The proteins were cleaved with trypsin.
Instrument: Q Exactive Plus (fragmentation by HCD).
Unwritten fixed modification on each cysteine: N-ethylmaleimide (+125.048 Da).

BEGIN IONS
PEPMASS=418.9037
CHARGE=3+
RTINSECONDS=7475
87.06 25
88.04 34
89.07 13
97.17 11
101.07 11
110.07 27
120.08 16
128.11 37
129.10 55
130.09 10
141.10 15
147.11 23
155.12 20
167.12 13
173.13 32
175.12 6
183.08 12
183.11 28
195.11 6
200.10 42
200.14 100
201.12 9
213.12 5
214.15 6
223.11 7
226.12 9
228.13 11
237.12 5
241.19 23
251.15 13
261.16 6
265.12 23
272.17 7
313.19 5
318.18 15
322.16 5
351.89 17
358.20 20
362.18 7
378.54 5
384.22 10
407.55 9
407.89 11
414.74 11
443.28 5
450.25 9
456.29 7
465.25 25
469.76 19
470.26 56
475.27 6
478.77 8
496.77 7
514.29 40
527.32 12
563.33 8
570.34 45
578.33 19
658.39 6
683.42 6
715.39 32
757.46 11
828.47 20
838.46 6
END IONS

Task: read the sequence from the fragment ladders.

The 3+ precursor ion, m/z 418.9037, has neutral mass 1253.689 Da.

Beginning at water plus a proton (19.018), read the y ions from the C-terminus:
y1 147.11: +128.09 = K
y2 261.16: +114.05 = N
y3 318.18: +57.02 = G
y4 465.25: +147.07 = F
y5 578.33: +113.08 = L/I
y6 715.39: +137.06 = H
y7 828.47: +113.08 = L/I
What remains between the final y ion and the whole peptide (MH+)? 426.23 = unidentified residues

Sequence with mass gaps: <gap 426.23>LHLFGNK. L stands for leucine or isoleucine, which have the same mass.

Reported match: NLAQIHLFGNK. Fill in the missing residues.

Gap 426.23 -> NLAQ (426.223)
The whole peptide comes to 1253.688 Da, against 1253.689 measured.

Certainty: 99%
Fragment ions: y(1) (147.11), y(2) (261.16), y(3) (318.18), y(4) (465.25), y(5) (578.33), y(6) (715.39), y(6)(2+) (358.20), y(7) (828.47), y(7)(2+) (414.74), y(8)(2+) (478.77), y(9)(2+) (514.29), b(2) (228.13), y(1)-18 (129.10), y(1)-17 (130.09), y(8)-17(2+) (470.26), a(1) (87.06), a(2) (200.14), internal-AQ (200.10), internal-IH (251.15), internal-LAQ (313.19), internal-AQIH (450.25), imm(Q) (101.07), imm(H) (110.07), imm(F) (120.08)